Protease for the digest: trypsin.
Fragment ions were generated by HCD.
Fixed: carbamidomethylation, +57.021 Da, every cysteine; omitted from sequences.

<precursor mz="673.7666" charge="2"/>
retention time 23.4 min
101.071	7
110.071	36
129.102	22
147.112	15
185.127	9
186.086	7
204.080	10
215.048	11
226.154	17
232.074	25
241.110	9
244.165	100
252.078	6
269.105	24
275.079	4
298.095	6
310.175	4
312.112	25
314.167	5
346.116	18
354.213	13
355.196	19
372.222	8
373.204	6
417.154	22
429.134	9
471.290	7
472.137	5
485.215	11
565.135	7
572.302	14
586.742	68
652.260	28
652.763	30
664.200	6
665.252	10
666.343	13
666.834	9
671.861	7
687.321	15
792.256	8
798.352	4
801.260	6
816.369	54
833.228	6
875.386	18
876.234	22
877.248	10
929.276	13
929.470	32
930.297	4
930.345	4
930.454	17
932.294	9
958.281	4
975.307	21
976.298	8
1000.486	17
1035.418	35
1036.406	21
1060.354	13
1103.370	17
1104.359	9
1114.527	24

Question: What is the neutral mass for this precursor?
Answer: M = (m/z − 1.00728) × 2 = 1345.519 Da.

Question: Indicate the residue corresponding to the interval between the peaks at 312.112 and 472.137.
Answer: That is a gap of 160.025, so it matches cysteine (C) with carbamidomethylation (residue mass 160.031).

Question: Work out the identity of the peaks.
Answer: Q immonium = 101.071, H immonium = 110.071, y1-H2O = 129.102, y1 = 147.112, y2-H2O = 226.154, y2 = 244.165, b2 = 312.112, y3-H2O = 354.213, y3-NH3 = 355.196, y3 = 372.222, y4 = 471.290, b3 = 472.137, int CCDE = 565.135, y9²⁺ = 586.742, prec-NH3²⁺ = 665.252, y7 = 875.386, b6 = 876.234, b7 = 975.307, y8 = 1035.418, b8 = 1103.370

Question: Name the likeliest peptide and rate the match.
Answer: (carb)-MHCCDEVQPK, 99%

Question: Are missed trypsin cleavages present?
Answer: Zero missed sites.

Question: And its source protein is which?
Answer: DNA replication licensing factor MCM6 (MCM6, Q14566), residues 634 to 643.